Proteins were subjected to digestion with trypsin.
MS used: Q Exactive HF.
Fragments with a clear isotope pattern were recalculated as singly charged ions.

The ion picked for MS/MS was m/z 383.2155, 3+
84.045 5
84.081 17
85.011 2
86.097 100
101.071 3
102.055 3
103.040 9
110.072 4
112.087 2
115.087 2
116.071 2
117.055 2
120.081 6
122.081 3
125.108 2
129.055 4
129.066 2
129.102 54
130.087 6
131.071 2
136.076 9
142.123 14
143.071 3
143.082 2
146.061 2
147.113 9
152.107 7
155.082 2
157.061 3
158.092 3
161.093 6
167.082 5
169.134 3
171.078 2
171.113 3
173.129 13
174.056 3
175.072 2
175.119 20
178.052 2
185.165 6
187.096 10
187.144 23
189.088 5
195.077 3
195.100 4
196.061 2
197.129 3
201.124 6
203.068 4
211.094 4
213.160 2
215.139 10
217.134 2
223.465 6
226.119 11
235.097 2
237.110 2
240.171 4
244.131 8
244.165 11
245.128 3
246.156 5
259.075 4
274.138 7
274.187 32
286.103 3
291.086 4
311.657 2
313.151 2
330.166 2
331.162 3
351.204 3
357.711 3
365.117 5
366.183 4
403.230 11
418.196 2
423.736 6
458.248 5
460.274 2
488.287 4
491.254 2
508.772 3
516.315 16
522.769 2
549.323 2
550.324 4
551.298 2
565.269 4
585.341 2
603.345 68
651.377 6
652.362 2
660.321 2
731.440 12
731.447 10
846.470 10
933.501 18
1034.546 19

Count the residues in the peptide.
Its length is 10 residues.

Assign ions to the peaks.
175.119: y1 +R | 274.187: y2 +V | 403.230: y3 +E | 516.315: y4 +L | 603.345: y5 +S | 731.440: y6 +K | 846.470: y7 +D | 423.736: y7²⁺ | 933.501: y8 +S | 1034.546: y9 +T | 215.139: b2 +LT | 158.092: y1-NH3 | 585.341: y5-H2O | 357.711: y6-NH3²⁺ | 458.248: y8-H2O²⁺ | 508.772: y9-H2O²⁺ | 197.129: b2-H2O | 187.144: a2 | 161.093: internal TS-CO | 171.078: internal TS-H2O | 173.129: internal SL-CO | 175.072: internal SD-CO | 189.088: internal TS | 201.124: internal SL | 203.068: internal SD | 244.131: internal DK | 313.151: internal SDK-H2O | 330.166: internal SLE | 331.162: internal SDK | 418.196: internal SDKS | 84.045: immonium E-H2O | 84.081: immonium K-NH3 | 86.097: immonium L/I | 102.055: immonium E | 112.087: immonium R-NH3

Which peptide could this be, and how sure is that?
1. LTSDKSLEVR, firm, 99%

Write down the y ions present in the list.
y1, y2, y3, y4, y5, y6, y7, y8 and y9.

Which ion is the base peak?
m/z 86.097 is due to immonium L/I, that is, the immonium ion of leucine or isoleucine.

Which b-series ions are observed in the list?
b2.

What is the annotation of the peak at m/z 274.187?
Identity of m/z 274.187: y2 - the last 2 residues (VR), charge 1+.